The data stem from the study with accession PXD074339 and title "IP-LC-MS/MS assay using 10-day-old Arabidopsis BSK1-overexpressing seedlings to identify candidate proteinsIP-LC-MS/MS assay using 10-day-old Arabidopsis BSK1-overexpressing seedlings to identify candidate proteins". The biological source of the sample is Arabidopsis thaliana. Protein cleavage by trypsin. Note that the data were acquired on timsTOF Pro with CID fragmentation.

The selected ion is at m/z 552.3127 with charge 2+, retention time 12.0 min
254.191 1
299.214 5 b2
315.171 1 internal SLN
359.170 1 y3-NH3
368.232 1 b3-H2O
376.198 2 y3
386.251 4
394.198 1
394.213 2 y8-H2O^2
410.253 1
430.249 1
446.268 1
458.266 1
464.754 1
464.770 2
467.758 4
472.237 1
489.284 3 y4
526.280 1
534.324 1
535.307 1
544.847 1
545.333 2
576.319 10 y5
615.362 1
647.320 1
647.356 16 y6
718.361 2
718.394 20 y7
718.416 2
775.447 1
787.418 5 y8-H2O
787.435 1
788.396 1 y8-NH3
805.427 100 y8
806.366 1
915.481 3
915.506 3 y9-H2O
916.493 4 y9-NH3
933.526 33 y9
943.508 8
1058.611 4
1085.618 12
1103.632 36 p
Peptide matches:
1) [+57.0215]-LKSAASLNSR (good)
Elemental formula: C45H82N16O16
Theoretical neutral mass: 1102.6095 Da
Mass error: +1.2 ppm
Share of listed intensity explained: 79%
Protein match: Serine protease 1 (PRSS1, P00760)
Taxon: Bos taurus
Order taken from the database: N8-R10